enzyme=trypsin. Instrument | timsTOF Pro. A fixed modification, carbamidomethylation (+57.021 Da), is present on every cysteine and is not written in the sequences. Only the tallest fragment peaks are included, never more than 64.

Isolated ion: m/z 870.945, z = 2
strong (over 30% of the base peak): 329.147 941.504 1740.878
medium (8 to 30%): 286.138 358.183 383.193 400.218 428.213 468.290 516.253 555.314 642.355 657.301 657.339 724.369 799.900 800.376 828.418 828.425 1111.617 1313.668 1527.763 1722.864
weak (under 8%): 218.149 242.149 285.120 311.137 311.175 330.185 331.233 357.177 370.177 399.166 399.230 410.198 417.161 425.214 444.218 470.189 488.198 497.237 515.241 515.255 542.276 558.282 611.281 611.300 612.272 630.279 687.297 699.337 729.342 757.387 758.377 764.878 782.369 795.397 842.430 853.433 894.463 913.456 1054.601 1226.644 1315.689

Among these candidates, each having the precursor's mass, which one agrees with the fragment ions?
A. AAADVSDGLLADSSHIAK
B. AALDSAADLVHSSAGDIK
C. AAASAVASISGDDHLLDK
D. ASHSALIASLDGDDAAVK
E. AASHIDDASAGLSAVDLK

Candidate A.

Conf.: almost certain, 99%
Matched peaks: [(1740.878, "parent"), (329.147, "b4"), (941.504, "y9"), (1313.668, "y13"), (400.218, "a5"), (1111.617, "y11"), (428.213, "b5"), (800.376, "b9"), (657.339, "y13++"), (828.418, "y8"), (642.355, "y6"), (799.900, "y16++"), (286.138, "internal-ADV"), (1527.763, "y15"), (468.290, "y4"), (555.314, "y5"), (311.137, "b4-H2O"), (331.233, "y3"), (497.237, "b6-H2O"), (687.297, "b8"), (913.456, "b10"), (1226.644, "y12"), (757.387, "y7"), (612.272, "b7-H2O"), (782.369, "b9-H2O"), (357.177, "internal-AADV"), (410.198, "b5-H2O"), (218.149, "y2"), (417.161, "internal-DVSD"), (425.214, "internal-SSHI"), (1054.601, "y10"), (515.241, "b6"), (630.279, "b7")]